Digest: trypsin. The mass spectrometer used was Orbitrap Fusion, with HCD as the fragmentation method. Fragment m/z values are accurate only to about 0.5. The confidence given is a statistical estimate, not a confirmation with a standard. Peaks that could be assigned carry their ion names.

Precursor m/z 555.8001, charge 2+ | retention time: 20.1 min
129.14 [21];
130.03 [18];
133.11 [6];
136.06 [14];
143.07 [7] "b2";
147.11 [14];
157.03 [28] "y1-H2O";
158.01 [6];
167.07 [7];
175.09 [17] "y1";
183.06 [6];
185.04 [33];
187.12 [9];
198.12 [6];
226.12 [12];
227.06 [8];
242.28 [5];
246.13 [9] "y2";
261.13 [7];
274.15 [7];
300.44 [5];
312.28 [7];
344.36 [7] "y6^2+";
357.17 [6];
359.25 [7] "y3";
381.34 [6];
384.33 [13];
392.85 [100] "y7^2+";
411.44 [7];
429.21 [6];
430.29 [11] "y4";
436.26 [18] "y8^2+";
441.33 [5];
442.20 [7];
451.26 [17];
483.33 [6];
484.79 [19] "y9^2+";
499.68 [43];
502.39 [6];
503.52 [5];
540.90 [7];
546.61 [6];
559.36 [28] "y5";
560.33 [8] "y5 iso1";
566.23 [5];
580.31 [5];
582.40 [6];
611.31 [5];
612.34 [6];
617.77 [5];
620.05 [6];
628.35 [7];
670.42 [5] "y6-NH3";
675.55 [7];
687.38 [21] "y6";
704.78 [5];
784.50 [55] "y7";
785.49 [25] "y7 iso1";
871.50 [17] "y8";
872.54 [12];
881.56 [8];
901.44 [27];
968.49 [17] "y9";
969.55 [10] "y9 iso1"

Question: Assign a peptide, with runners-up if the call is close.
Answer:
1. AAPSPQEALAR (99%)

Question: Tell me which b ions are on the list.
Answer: b2.

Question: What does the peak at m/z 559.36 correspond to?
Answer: It is y5 at m/z 559.36: the last 5 residues (EALAR), charge 1+.

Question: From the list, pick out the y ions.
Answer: y1, y2, y3, y4, y5, y6, y7, y8 and y9.